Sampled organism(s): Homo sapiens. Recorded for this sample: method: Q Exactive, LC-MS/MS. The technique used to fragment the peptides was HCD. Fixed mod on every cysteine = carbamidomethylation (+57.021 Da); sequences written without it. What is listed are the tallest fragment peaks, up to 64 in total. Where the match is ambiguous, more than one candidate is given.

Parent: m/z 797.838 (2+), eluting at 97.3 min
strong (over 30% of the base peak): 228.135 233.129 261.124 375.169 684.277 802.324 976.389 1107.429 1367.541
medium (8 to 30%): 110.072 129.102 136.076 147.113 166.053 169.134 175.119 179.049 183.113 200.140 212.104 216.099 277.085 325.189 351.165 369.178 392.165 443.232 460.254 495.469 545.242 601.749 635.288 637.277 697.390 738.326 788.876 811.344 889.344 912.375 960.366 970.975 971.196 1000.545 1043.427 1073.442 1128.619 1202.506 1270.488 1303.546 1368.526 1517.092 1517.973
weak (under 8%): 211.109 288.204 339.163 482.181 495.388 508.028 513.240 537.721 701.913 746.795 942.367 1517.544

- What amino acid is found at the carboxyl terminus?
  Methionine [M].

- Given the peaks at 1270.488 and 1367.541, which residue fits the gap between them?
  The gap amounts to 97.053; the matching residue is proline (P) at residue mass 97.053.

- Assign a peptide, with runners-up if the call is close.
  INPYMSSPCHIEM(ox), firm

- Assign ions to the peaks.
  166.053 y1, 545.242 y4, 802.324 y6, 976.389 y8, 1107.429 y9, 1270.488 y10, 1367.541 y11, 684.277 y11++, 228.135 b2, 325.189 b3, 277.085 y2-H2O, 738.326 y6-CH4SO, 1043.427 y9-CH4SO, 1303.546 y11-CH4SO, 211.109 b2-NH3, 200.140 a2, 212.104 internal-NP, 233.129 internal-PY-CO, 261.124 internal-PY, 375.169 internal-NPY, 392.165 internal-PYM, 482.181 internal-SPCH, 637.277 internal-PCHIE, 110.072 Imm-H, 136.076 Imm-Y

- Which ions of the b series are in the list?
  b2 and b3.

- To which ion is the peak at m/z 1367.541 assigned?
  That peak, m/z 1367.541, is y11: the last 11 residues (PYMSSPCHIEM), charge 1+.